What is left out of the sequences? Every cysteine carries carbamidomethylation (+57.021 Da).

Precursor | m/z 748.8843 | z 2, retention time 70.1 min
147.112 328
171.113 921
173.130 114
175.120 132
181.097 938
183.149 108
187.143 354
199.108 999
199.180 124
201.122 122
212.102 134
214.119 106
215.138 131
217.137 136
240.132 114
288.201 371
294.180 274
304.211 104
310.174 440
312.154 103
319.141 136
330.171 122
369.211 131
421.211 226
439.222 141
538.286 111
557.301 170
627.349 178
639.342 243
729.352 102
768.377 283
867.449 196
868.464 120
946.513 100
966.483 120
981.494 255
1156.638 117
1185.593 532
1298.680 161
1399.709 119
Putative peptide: PTIGFNVETVEYK
Posterior probability: 0.99
Modifications: none | Chemical formula: C69H105N15O22 | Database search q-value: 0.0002 | Precursor neutral mass: 1495.754 Da | Peptide ends: one end was not made by the enzyme | Order taken from the database: none
Assigned peaks: {"147.112": "y1", "171.113": "a2", "173.130": "internal TV-CO", "181.097": "b2-H2O", "187.143": "internal TI-CO", "199.108": "b2", "201.122": "internal TV", "214.119": "internal NV", "215.138": "internal TI", "294.180": "b3-H2O", "310.174": "y2", "319.141": "internal GFN", "369.211": "b4", "421.211": "y3-H2O", "439.222": "y3", "538.286": "y4", "639.342": "y5", "768.377": "y6", "867.449": "y7", "981.494": "y8", "1185.593": "y10", "1298.680": "y11", "1399.709": "y12"}

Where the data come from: Biological source: Homo sapiens. The study compares the proteome of whole ejaculate with the proteomes of seminal plasma and spermatozoa separated from the same ejaculate. The aim is to judge whether ejaculate can serve as a simple specimen for protein markers of male fertility. Semen came from three healthy normozoospermic fertile donors; each fraction was measured by label-free shotgun proteomics with technical replicate injections. Sample details: material: seminal plasma; clinical group: healthy normozoospermic fertile. Proteins were cut into peptides with trypsin. Run on Q Exactive HF.